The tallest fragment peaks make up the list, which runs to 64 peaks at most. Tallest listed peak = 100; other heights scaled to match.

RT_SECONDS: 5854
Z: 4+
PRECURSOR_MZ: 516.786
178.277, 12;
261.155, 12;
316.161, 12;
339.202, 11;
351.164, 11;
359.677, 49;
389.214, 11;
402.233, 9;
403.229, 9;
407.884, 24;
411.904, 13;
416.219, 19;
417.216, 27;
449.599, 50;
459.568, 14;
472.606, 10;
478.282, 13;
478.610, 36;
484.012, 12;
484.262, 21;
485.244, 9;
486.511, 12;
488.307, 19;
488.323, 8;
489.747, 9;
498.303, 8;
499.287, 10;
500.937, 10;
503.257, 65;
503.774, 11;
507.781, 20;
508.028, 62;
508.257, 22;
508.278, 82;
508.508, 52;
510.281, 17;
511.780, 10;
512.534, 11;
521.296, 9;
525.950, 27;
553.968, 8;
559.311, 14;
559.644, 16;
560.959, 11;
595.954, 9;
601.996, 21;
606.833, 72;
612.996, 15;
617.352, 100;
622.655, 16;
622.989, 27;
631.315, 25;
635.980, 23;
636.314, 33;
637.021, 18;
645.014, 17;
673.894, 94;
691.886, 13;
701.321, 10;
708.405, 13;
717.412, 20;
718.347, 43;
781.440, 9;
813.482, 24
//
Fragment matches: [(261.16, "y3"), (316.16, "y6^2"), (351.16, "y7-17^2"), (359.68, "y7^2"), (389.21, "y4"), (411.90, "b11^3"), (416.22, "y8^2"), (449.60, "b12^3"), (478.61, "b13^3"), (503.26, "y5"), (510.28, "b9^2"), (512.53, "p-17^4"), (521.30, "b14^3"), (553.97, "y15^3"), (559.31, "b15^3"), (559.64, "b15^3 iso1"), (602.00, "b16^3"), (617.35, "b11^2"), (631.32, "y6"), (673.89, "b12^2"), (701.32, "y7-17"), (708.41, "b13-18^2"), (717.41, "b13^2"), (718.35, "y7"), (781.44, "b14^2")]
Interpretation: LPGHLKPFETLLSQNQGGK
ID confidence: good, 90%
Alternatives: n/a
Modified residues: none; Formula: C93H150N26O27; Calculated monoisotopic mass: 2063.1164 Da; Precursor neutral mass: 2063.115 Da

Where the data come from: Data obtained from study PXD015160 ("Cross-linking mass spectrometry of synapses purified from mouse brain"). Sample from Mus musculus. Cross-linking mass spectrometry of mouse hippocampal synaptosomes cross-linked with DSSO to map synaptic protein complexes. Three biologically independent replicates were analysed, each fractionated by strong cation exchange. Recorded for this sample: material: hippocampal synaptosomes; treatment: DSSO cross-linking. The enzyme used for digestion was trypsin. Peptides were fragmented with CID and the spectra were recorded on LTQ Orbitrap.